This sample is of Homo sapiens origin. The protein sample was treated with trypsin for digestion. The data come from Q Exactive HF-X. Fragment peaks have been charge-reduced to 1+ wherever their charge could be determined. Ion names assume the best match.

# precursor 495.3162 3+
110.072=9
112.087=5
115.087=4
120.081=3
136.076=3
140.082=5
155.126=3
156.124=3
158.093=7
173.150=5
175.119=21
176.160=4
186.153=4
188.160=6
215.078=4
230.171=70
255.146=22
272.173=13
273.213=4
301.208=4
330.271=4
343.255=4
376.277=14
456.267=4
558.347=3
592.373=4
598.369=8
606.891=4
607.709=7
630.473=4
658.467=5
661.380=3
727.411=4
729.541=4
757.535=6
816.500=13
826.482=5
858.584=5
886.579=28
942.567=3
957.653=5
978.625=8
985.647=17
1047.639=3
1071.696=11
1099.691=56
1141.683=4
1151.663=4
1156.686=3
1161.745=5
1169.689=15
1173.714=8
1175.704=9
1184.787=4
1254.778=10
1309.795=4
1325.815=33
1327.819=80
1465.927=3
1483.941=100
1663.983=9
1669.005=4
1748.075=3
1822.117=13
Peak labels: 1483.941 (precursor+) | 230.171 (tag ion) | 1099.691 (b6+) | 886.579 (b4+) | 255.146 (y2-NH3+) | 175.119 (y1+) | 985.647 (b5+) | 272.173 (y2+) | 1071.696 (a6+) | 598.369 (y5+) | 158.093 (y1-NH3+) | 757.535 (b3+) | 112.087 (imm(R-NH3)) | 658.467 (b2+) | 858.584 (a4+) | 826.482 (y7+) | 957.653 (a5+) | 727.411 (y6+) | 729.541 (a3+) | 592.373 (y8++) | 630.473 (a2+) | 301.208 (b1+) | 273.213 (a1+) | 606.891 (b7++)
Candidates:
1) [+229.1629]-AK[+229.1629]VEVNIPR - 99%
Modifications: a TMT 6/10/11-plex tag on the N-terminus and a TMT 6/10/11-plex tag on K2; Elemental formula: C61[13C]8H120N16[15N]2O17; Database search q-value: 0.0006; Species: Homo sapiens; Order taken from the database: none